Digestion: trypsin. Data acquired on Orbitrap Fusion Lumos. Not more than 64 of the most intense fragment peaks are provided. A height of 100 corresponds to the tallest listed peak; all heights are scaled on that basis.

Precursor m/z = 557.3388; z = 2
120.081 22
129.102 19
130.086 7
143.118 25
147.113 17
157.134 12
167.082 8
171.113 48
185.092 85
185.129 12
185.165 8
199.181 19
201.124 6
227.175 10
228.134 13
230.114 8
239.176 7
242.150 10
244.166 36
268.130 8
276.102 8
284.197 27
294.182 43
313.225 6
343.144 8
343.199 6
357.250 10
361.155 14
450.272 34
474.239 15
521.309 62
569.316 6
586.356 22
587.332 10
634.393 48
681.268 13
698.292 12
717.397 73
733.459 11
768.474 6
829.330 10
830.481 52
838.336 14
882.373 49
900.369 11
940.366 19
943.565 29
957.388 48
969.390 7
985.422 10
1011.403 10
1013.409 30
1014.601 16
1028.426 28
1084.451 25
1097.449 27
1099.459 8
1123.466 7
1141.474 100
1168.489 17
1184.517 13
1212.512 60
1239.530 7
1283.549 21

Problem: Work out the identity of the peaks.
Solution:
ion	m/z
y1 +K	147.113
y2 +P	244.166
y3 +L	357.250
y5 +TQ	586.356
y6 +M	717.397
y7 +L	830.481
y8 +L	943.565
y9 +A	1014.601
b2 +VA	171.113
b3 +L	284.197
y1-H2O	129.102
y1-NH3	130.086
a2	143.118
internal MTQ-H2O	343.144
internal TQL	343.199
internal MTQ	361.155
internal LMTQ	474.239

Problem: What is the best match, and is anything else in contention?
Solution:
1. VALLMTQLPK (near certain, 99%)

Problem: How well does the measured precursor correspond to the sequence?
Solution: Error in ppm: +0.3 (calculated m/z 557.3387).